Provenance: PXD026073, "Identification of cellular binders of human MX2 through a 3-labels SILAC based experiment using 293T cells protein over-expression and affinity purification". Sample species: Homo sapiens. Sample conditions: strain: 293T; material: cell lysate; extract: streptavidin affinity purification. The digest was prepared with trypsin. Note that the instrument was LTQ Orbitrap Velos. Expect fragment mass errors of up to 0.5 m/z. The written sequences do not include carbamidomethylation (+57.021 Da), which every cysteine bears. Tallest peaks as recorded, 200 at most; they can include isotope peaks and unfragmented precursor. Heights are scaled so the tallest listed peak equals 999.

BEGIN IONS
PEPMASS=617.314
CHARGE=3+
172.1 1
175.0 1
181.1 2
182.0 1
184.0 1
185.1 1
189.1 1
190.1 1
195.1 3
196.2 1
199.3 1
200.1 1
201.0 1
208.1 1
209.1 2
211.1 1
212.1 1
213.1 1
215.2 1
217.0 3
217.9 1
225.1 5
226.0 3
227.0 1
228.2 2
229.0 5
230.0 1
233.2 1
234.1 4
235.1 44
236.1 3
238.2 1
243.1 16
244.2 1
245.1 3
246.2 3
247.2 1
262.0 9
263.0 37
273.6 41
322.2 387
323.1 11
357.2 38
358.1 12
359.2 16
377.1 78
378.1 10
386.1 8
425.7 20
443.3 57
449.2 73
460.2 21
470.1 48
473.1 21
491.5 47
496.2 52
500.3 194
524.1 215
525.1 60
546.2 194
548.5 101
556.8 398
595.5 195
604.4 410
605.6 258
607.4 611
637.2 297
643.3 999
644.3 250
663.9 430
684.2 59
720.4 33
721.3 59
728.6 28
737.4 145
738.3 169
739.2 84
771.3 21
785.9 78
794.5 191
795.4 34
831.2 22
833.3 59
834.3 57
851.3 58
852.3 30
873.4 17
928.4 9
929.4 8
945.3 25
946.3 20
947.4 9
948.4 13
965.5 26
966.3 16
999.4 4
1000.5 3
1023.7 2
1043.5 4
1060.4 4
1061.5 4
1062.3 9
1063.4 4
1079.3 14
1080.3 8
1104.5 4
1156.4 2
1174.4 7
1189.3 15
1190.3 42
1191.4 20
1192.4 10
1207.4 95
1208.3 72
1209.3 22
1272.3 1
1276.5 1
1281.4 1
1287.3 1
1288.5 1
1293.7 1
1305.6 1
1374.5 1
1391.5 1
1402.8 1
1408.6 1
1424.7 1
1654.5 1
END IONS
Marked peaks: 449.2 -> y4 | 546.2 -> y5 | 273.6 -> y5²⁺ | 643.3 -> y6 | 322.2 -> y6²⁺ | 771.3 -> y7 | 443.3 -> y8²⁺ | 500.3 -> y9²⁺ | 556.8 -> y10²⁺ | 607.4 -> y11²⁺ | 663.9 -> y12²⁺ | 737.4 -> y13²⁺ | 794.5 -> y14²⁺ | 263.0 -> b2 | 377.1 -> b3 | 524.1 -> b4 | 637.2 -> b5 | 738.3 -> b6 | 851.3 -> b7 | 965.5 -> b8 | 1207.4 -> b10 | 604.4 -> b10²⁺ | 548.5 -> y10-NH3²⁺ | 720.4 -> b6-H2O | 721.3 -> b6-NH3 | 833.3 -> b7-H2O | 595.5 -> b10-H2O²⁺ | 235.1 -> a2 | 496.2 -> a4 | 378.1 -> b3 iso1 | 525.1 -> b4 iso1 | 644.3 -> y6 iso1 | 739.2 -> b6 iso1 | 852.3 -> b7 iso1 | 966.3 -> b8 iso1 | 1208.3 -> b10 iso1
Call: DFNFLTLNNQPPPGNR[+6.0201]
Conf.: 99%
PTMs: a heavy SILAC label on R16
Elemental formula: C76[13C]6H122N24O25
Calculated monoisotopic mass: 1848.9214 Da
Matched intensity: 84%
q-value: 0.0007
Protein match: Interferon-induced GTP-binding protein Mx2 (MX2, P20592)
Position in protein: 62-77
Organism: Homo sapiens
Measured neutral mass: 1848.920 Da
Residues whose order the peaks leave open: D1-F2, P13-R16